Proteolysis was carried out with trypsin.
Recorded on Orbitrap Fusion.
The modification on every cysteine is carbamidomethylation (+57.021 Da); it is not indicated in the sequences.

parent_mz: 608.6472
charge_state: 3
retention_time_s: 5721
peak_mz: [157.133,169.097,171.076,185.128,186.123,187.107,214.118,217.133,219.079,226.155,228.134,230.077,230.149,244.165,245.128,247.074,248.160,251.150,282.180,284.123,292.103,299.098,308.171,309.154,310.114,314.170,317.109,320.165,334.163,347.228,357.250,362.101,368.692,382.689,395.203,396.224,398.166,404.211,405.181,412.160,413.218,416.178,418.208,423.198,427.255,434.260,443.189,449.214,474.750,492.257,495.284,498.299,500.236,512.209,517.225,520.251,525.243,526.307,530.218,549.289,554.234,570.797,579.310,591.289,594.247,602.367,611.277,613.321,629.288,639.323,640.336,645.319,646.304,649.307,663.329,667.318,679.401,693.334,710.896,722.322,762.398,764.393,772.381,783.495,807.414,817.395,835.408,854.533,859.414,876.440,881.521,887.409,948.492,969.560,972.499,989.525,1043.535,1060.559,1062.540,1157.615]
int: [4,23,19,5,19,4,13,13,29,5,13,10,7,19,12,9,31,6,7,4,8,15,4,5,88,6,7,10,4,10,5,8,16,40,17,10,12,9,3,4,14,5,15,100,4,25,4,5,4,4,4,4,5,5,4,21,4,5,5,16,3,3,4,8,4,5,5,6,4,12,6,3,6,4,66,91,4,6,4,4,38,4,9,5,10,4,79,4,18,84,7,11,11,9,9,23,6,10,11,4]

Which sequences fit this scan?
DGHLPFPAINVNDSVTK 99%

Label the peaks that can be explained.
int(AI-28) at 157.13; int(PA) at 169.10; int(AI) at 185.13; int(NV-28) at 186.12; int(SV) at 187.11; int(NV) at 214.12; int(PF-28) at 217.13; int(IN) at 228.13; int(ND) at 230.08; y2-18 at 230.15; int(PF) at 245.13; y2 at 248.16; int(HL) at 251.15; int(PAI) at 282.18; b3-18 at 292.10; int(NDS-18) at 299.10; int(GHL) at 308.17; b3 at 310.11; int(NDS) at 317.11; b6(2+) at 334.16; y3 at 347.23; b7(2+) at 382.69; a4 at 395.20; int(PAIN) at 396.22; int(PFPA) at 413.22; int(VNDS) at 416.18; b8(2+) at 418.21; b4 at 423.20; y4 at 434.26; int(NVND) at 443.19; b9(2+) at 474.75; a5 at 492.26; b5 at 520.25; y5 at 549.29; y11-17(2+) at 570.80; y11(2+) at 579.31; a6 at 639.32; y6-18 at 645.32; y6-17 at 646.30; b6-18 at 649.31; y6 at 663.33; b6 at 667.32; y7 at 762.40; a8 at 807.41; b8-18 at 817.40; b8 at 835.41; y8-17 at 859.41; y8 at 876.44; b9 at 948.49; y9-17 at 972.50; y9 at 989.53; y10-17 at 1043.54; y10 at 1060.56; b10 at 1062.54; y11 at 1157.62
Likely interfering peptide: DMDADVVLLPK (2+), giving y2 at 244.17; b2 at 247.07; y3 at 357.25; b3 at 362.10; y7 at 783.50; y8 at 854.53; y9 at 969.56